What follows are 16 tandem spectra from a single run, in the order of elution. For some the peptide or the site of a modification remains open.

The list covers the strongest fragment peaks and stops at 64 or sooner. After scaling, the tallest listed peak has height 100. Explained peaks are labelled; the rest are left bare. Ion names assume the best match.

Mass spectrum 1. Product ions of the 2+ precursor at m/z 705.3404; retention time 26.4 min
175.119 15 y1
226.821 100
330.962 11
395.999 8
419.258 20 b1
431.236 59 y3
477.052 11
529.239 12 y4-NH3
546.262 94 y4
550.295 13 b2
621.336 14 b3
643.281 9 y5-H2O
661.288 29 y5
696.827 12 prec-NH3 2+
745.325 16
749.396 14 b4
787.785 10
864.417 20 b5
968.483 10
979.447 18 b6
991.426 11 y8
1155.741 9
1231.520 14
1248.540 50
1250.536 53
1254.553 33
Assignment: [+304.2071]-NMAQN[+0.9840]DQQR
Conf.: very high
Also possible: none in contention
Molecular formula: C49[13C]7H93N17[15N]2O21S | Precursor neutral mass: 1408.666 Da | Residues the ladder does not order: none

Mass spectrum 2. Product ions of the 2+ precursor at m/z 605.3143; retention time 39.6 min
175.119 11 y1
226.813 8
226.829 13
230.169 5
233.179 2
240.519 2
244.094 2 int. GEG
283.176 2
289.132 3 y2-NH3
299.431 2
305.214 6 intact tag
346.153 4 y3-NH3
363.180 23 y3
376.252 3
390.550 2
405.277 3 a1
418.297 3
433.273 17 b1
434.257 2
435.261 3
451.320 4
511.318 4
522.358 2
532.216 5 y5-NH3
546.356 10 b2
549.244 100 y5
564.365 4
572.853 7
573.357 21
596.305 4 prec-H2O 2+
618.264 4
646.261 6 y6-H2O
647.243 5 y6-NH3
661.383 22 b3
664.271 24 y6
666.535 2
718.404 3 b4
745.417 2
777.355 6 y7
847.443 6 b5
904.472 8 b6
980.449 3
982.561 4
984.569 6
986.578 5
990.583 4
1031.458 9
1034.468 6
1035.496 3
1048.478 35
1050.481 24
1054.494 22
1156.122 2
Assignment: [+304.2071]-QLN[+0.9840]GEGMR
Conf.: very high
Also possible: none in contention
Molecular formula: C43[13C]7H85N13[15N]2O17S | Precursor neutral mass: 1208.614 Da | Residues the ladder does not order: none

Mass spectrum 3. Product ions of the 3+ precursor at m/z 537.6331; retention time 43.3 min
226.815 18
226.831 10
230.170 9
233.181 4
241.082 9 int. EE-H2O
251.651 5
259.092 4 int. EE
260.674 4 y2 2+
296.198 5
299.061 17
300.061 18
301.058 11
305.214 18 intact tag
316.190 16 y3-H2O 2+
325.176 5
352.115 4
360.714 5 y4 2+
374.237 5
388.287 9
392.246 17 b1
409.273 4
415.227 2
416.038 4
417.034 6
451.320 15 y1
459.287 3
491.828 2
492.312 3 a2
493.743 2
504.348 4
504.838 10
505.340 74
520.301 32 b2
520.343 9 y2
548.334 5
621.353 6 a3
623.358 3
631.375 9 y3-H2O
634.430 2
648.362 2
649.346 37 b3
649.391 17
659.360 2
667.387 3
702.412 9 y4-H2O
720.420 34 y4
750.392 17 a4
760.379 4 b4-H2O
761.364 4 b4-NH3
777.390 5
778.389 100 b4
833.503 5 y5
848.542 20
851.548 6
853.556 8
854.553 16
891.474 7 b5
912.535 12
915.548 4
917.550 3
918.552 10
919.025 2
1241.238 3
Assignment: [+304.2071]-SQEEIAES[-18.0106]K[+304.2071]
Conf.: high
Also possible: none in contention
Molecular formula: C57[13C]14H117N13[15N]4O24 | Precursor neutral mass: 1609.877 Da | Residues the ladder does not order: A6-E7

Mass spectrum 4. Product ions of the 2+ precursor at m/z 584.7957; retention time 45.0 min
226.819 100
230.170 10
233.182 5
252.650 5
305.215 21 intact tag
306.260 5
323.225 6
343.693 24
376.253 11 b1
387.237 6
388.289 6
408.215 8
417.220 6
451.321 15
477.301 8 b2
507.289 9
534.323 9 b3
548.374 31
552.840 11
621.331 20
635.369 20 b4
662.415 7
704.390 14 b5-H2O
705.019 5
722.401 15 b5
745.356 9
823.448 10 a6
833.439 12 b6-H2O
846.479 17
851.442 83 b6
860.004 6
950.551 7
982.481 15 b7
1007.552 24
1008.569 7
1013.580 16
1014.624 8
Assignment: [+304.2071]-ATGTSEMAP
Conf.: very high
Also possible: none in contention
Molecular formula: C42[13C]7H82N10[15N]2O18S | Precursor neutral mass: 1167.577 Da | Residues the ladder does not order: A8-P9

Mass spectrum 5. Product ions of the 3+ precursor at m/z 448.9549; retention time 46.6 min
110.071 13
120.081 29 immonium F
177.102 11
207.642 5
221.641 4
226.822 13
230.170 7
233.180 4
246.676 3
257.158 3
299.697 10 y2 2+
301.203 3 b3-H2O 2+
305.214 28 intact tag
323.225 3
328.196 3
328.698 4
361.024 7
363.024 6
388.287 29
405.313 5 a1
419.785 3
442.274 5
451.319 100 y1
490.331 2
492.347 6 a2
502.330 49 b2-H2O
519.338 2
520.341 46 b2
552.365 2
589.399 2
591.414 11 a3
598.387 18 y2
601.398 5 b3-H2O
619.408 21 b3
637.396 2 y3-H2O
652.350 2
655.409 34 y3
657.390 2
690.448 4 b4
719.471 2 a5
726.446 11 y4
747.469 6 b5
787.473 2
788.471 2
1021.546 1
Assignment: K[+304.2071]SVAGFK[+304.2071]
Conf.: moderate
Also possible: none in contention
Precursor neutral mass: 1343.843 Da

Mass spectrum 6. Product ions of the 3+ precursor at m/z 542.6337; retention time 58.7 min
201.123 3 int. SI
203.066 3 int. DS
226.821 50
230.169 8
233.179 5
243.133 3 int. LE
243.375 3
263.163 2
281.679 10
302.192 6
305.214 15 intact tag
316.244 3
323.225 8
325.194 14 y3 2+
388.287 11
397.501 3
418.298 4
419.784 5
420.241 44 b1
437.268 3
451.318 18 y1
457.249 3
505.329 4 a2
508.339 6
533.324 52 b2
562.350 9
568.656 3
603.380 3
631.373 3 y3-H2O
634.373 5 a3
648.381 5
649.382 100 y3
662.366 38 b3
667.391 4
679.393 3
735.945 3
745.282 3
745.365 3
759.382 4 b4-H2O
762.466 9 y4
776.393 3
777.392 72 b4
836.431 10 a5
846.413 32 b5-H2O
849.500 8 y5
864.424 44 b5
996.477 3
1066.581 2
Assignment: [+304.2071]-DLEDSIDT[-18.0106]K[+304.2071]
Conf.: low
Also possible: [+304.2071]-DLEDSID[-18.0106]TK[+304.2071] [low]
Precursor neutral mass: 1624.879 Da

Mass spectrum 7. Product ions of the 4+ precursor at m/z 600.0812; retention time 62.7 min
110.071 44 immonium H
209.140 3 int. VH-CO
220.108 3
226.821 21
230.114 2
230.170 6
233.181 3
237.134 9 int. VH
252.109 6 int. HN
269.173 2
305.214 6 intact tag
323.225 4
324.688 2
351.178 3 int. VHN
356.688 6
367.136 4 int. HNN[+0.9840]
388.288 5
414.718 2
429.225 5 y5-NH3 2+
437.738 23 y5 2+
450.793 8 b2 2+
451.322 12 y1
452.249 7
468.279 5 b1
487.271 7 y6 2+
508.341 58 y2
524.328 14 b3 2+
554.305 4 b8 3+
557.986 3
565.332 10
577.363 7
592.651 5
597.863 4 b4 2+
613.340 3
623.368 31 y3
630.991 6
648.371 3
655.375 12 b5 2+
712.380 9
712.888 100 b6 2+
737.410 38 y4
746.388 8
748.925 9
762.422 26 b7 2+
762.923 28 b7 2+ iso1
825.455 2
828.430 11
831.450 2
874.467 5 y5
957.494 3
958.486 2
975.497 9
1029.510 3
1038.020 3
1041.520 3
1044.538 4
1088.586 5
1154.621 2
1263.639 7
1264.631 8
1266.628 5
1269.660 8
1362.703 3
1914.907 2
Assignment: [+304.2071]-YK[+304.2071]FFDDVHNN[+0.9840]GK[+304.2071]
Conf.: very high
Also possible: none in contention
Molecular formula: C92[13C]21H168N20[15N]6O30 | Precursor neutral mass: 2396.296 Da | Residues the ladder does not order: none

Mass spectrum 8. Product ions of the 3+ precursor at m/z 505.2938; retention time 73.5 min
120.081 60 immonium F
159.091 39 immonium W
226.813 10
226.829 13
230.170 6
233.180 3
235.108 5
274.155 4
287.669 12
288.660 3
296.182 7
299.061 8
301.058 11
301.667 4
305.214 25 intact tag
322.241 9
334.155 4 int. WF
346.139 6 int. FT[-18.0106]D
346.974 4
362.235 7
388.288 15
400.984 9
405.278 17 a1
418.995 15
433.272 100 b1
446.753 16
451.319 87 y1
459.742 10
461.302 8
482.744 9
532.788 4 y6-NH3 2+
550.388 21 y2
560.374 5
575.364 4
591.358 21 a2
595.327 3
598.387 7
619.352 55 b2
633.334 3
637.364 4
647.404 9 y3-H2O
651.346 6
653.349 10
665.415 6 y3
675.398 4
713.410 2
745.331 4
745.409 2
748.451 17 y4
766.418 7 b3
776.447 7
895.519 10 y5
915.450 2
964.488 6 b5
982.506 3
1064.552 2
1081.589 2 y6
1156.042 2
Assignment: [+304.2071]-QWFT[-18.0106]DVK[+304.2071]
Conf.: moderate
Also possible: [+304.2071]-QWFTD[-18.0106]VK[+304.2071] [very low]
Precursor neutral mass: 1512.860 Da

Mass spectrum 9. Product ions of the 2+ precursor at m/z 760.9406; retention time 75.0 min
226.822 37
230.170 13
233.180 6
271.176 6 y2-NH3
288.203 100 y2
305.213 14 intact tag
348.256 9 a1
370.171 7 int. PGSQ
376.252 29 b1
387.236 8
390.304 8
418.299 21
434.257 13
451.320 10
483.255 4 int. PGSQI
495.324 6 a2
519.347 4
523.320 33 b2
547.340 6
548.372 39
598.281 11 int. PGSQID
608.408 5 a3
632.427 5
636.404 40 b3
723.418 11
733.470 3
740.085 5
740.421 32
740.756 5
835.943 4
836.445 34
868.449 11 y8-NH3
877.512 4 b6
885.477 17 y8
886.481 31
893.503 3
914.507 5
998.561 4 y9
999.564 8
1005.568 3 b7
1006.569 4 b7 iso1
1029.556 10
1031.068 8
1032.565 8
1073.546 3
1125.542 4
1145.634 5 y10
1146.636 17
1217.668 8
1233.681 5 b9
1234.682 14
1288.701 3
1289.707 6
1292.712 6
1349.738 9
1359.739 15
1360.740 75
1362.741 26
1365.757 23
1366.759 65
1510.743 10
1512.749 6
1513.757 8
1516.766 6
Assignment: [+304.2071]-AFLPGSQIDLR
Conf.: very high
Also possible: none in contention
Molecular formula: C63[13C]7H114N16[15N]2O19 | Precursor neutral mass: 1519.867 Da | Residues the ladder does not order: P4-S6, I8-D9, L10-R11

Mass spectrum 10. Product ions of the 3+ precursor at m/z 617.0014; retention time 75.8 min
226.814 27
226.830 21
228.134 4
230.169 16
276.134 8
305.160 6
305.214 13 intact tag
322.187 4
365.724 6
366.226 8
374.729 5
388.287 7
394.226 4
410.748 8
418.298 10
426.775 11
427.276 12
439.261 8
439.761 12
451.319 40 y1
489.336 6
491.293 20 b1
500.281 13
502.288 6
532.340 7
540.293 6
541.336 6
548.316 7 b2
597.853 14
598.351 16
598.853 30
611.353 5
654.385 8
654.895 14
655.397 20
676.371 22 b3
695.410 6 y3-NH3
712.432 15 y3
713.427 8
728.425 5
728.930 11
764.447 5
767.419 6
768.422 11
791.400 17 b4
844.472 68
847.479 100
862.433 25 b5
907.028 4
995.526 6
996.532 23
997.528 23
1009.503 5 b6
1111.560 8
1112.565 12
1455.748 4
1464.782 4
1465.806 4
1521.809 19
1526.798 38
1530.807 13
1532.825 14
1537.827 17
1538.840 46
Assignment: [+304.2071]-WGQN[+0.9840]AFQNFK[+304.2071]
Conf.: very high
Also possible: none in contention
Molecular formula: C74[13C]14H127N17[15N]4O22 | Precursor neutral mass: 1847.982 Da | Residues the ladder does not order: N8-F9

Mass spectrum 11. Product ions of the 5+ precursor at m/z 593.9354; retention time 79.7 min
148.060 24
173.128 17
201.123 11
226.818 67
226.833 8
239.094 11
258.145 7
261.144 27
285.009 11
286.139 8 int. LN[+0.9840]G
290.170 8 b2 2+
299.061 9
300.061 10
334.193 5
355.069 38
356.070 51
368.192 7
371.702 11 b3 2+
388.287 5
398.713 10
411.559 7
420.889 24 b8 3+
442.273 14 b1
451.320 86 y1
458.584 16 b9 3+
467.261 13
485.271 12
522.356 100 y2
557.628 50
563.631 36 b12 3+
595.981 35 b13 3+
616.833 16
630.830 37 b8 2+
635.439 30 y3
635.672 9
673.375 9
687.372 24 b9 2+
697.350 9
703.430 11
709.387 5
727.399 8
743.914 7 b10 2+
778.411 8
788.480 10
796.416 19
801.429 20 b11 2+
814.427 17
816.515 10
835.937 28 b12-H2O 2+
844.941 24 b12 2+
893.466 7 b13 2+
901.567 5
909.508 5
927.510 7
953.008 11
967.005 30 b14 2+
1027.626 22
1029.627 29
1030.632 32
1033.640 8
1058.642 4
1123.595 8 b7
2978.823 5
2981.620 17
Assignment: [+304.2071]-HHYGPQVHIIDSPFLN[+0.9840]GLLAK[+304.2071]
Conf.: high
Also possible: none in contention
Molecular formula: C126[13C]14H215N31[15N]4O35 | Precursor neutral mass: 2964.641 Da | Residues the ladder does not order: G4-V7, L15-L18

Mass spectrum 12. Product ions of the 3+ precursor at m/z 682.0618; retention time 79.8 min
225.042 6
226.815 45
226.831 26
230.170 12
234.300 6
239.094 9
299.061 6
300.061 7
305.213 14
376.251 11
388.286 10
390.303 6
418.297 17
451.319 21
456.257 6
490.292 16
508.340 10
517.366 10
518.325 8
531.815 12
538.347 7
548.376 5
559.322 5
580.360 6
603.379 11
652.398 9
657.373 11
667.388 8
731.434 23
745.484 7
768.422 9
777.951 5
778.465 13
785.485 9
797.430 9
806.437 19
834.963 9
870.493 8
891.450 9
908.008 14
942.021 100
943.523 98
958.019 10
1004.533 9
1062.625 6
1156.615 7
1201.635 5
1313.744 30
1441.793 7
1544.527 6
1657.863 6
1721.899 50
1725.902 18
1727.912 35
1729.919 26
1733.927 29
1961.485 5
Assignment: no confident match
Precursor neutral mass: 2043.164 Da

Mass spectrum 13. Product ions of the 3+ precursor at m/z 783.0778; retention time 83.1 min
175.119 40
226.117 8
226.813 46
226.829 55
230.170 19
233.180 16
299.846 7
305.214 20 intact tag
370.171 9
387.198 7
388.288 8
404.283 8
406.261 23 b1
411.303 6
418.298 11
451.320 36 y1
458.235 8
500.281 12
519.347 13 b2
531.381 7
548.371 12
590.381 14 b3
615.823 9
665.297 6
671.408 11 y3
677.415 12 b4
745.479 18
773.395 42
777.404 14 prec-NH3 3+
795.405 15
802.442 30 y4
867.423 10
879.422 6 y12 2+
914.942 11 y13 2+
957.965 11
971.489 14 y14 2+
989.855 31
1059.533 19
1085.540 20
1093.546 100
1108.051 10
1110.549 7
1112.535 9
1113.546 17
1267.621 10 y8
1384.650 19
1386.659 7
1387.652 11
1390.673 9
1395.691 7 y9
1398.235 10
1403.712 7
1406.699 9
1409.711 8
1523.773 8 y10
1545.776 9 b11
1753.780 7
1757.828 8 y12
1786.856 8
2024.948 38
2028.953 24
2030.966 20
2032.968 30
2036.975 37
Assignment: [+304.2071]-TIASFQQQLSDMGYK[+304.2071] and a sodium ion in place of a proton (+21.982 Da), position not fixed by the fragments
Conf.: high
Also possible: none in contention
Precursor neutral mass: 2346.212 Da

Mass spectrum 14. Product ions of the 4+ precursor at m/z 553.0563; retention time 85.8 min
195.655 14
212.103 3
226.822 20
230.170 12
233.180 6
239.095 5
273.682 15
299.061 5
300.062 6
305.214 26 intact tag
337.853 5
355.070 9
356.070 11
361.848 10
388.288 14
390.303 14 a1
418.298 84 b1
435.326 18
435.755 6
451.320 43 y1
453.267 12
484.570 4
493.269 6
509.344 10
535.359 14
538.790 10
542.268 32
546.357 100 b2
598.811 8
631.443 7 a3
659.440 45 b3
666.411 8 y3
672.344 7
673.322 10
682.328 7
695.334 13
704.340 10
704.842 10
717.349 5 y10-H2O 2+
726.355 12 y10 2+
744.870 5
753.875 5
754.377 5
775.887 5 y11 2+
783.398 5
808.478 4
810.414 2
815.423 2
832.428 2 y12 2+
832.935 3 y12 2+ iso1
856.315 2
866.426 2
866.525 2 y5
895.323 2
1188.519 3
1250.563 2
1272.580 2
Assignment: [+304.2071]-IQLVGDDLFVTNTK[+304.2071] with a calcium ion in place of two protons (+37.947 Da) (unlocalised)
Conf.: high
Also possible: none in contention
Precursor neutral mass: 2208.196 Da

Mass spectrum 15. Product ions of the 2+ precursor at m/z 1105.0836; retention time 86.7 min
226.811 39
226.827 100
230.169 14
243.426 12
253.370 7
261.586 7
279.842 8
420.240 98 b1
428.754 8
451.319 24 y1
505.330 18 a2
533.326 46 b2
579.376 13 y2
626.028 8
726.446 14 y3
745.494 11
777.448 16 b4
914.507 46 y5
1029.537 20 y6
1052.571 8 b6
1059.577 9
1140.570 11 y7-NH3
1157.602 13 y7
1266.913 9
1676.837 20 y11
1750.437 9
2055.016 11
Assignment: [+304.2071]-DIPFFQQN[+0.9840]GMFQK[+304.2071]
Conf.: very high
Also possible: none in contention
Molecular formula: C90[13C]14H155N19[15N]4O27S | Precursor neutral mass: 2208.153 Da | Residues the ladder does not order: P3-F4, F5-Q6, G9-M10

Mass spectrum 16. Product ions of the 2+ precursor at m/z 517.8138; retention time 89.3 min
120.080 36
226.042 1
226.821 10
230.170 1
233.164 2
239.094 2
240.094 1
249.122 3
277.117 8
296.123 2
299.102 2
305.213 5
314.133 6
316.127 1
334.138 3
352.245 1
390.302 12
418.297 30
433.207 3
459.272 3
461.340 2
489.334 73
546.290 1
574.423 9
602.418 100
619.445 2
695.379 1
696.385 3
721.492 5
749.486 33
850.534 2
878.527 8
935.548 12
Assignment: not identified
Precursor neutral mass: 1033.613 Da

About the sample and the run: Proteolysis: trypsin. The experiment used Orbitrap Fusion Lumos as its mass spectrometer.